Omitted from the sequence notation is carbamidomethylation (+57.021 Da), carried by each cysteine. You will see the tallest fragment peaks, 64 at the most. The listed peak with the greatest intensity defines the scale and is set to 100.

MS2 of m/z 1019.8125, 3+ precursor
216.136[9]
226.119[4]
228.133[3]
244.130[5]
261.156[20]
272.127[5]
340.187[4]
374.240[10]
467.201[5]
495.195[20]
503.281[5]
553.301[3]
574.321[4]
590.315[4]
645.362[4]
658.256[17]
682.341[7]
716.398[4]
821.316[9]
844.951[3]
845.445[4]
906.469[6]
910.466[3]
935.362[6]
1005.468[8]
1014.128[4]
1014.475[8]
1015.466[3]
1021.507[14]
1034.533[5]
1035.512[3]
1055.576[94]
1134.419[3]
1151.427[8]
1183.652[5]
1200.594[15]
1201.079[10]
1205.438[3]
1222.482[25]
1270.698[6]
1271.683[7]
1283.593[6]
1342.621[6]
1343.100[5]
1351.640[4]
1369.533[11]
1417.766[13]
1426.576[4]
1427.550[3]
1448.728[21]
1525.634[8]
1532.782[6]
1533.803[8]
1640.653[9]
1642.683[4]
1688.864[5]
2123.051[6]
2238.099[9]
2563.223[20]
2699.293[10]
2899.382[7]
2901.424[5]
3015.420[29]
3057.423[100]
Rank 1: [+43.0058]-DAQHYYNSEAFGVDFSKPEIAAAEINK
Posterior probability: 0.75
Next best: none of these, 0.25
Precursor neutral mass: 3056.416 Da
Annotated peaks:
ion	m/z
internal SK	216.14
internal IN	228.13
y2-NH3	244.13
y2	261.16
internal PEI	340.19
y3	374.24
a4	467.20
b4	495.20
y4	503.28
internal PEIAAA	553.30
y5	574.32
y6	645.36
b5	658.26
y7	716.40
b6	821.32
y16 2+	844.95
y16 2+ M+1	845.45
b7	935.36
p-NH3 3+	1014.13
y10	1055.58
b9-NH3	1134.42
b9	1151.43
y11	1183.65
y22 2+	1200.59
b10-NH3	1205.44
b10	1222.48
y12	1270.70
b24 2+	1342.62
b11	1369.53
y13	1417.77
b12	1426.58
b13	1525.63
y14	1532.78
b14	1640.65
y16	1688.86
y20	2123.05
y23	2563.22
y26	2899.38
p	3057.42

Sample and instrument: The sample was prepared from Danio rerio. Sample details: material: regenerating mandible tissue. Protease: trypsin. Acquired on Q Exactive HF. Note that fragments of known charge are reported as if singly charged.